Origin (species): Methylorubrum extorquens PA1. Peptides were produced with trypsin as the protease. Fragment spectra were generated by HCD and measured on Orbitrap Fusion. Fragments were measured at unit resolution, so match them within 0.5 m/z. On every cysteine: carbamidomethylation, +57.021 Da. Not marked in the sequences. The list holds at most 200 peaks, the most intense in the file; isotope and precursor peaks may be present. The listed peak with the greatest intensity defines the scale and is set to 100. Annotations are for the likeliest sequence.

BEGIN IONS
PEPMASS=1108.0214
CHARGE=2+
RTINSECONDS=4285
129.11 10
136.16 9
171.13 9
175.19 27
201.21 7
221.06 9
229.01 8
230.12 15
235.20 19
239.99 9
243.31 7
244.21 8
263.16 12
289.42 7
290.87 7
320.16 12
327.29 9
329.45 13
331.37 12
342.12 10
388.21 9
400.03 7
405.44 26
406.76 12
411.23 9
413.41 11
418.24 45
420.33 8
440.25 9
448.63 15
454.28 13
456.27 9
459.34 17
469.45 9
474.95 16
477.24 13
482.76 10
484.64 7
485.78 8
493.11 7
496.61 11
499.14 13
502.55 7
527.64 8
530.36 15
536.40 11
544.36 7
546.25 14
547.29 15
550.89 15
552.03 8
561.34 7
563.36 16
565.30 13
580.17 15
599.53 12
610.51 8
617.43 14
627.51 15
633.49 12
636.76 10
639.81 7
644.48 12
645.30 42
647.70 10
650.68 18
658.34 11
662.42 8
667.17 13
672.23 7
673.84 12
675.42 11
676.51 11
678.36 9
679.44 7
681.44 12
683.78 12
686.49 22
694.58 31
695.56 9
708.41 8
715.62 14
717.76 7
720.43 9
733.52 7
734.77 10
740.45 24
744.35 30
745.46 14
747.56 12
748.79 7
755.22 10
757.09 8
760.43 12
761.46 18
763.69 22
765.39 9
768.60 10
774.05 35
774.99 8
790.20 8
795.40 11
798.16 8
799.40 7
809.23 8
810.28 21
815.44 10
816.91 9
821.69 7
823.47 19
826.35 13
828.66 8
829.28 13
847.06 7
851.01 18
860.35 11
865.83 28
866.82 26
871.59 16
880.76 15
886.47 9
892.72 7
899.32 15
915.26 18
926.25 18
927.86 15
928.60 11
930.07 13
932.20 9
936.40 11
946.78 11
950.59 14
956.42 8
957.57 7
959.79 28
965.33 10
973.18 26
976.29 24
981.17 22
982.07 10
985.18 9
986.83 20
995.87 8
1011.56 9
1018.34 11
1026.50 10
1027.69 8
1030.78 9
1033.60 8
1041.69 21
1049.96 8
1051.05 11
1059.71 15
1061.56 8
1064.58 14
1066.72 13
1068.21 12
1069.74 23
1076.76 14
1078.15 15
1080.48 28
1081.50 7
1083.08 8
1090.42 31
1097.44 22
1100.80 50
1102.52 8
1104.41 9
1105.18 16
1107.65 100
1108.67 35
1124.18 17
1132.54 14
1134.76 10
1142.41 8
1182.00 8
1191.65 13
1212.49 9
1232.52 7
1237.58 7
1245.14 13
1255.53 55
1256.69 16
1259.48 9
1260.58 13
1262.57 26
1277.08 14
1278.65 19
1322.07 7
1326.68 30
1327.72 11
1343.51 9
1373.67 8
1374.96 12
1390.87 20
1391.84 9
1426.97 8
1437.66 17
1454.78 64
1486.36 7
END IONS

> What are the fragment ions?
y1 at 175.19, y3 at 331.37, y4 at 418.24, y5 at 547.29, y6 at 694.58, y7 at 823.47, y9 at 1069.74, y11 at 1255.53, y12 at 1326.68, y13 at 1454.78, b2 at 263.16, b3 at 320.16, b6 at 662.42, b7 at 761.46, b6-NH3 at 645.30, b7-NH3 at 744.35, b8-H2O at 871.59, a2 at 235.20, b5-H2O or y5-NH3 at 530.36, immonium Y at 136.16, y6 13C at 695.56, b7-NH3 13C at 745.46, y11 13C at 1256.69, y12 13C at 1327.72

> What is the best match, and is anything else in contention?
VYGLDNVQAGEM[+15.9949]VEFESGVR
ID confidence: high, 99%
Alternatives: -

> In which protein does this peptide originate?
ATP synthase subunit alpha (atpA, A9W2R3), residues 41 to 60.